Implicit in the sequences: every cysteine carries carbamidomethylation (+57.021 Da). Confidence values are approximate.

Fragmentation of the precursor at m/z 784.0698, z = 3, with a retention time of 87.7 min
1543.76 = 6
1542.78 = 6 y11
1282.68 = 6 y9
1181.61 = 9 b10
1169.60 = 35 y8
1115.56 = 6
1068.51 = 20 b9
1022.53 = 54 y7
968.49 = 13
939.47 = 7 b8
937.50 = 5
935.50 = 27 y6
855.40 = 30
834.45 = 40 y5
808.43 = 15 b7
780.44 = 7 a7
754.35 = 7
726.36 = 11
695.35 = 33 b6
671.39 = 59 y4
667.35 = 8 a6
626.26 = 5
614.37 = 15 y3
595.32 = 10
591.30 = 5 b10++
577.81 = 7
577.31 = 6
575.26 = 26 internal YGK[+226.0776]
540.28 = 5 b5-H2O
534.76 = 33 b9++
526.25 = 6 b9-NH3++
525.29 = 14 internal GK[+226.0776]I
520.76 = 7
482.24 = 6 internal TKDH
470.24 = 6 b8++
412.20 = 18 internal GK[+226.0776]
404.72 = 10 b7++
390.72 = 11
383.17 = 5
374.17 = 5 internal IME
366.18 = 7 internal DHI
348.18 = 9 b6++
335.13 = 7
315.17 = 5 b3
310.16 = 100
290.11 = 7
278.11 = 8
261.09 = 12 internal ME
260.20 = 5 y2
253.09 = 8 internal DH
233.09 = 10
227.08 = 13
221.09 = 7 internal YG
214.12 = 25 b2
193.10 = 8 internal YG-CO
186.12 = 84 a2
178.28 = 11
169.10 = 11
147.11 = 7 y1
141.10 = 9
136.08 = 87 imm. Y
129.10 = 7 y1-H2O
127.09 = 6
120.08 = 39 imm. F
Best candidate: NVTKDHIMEIFSTYGK[+226.0776]IK (fairly confident)
Chemical formula: C106H168N26O30S2 | Precursor mass error: +0.6 ppm | Intensity explained: 72% | Backbone bonds with an ion: 14 of 17 | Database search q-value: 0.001 | Taxon: Mus musculus | Precursor neutral mass: 2349.188 Da | Order taken from the database: N1-V2, K4-H6

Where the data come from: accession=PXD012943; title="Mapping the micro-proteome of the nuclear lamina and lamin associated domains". The sample was taken from Mus musculus. Proteins were subjected to digestion with trypsin. MS instrument: LTQ Orbitrap | fragmentation: HCD.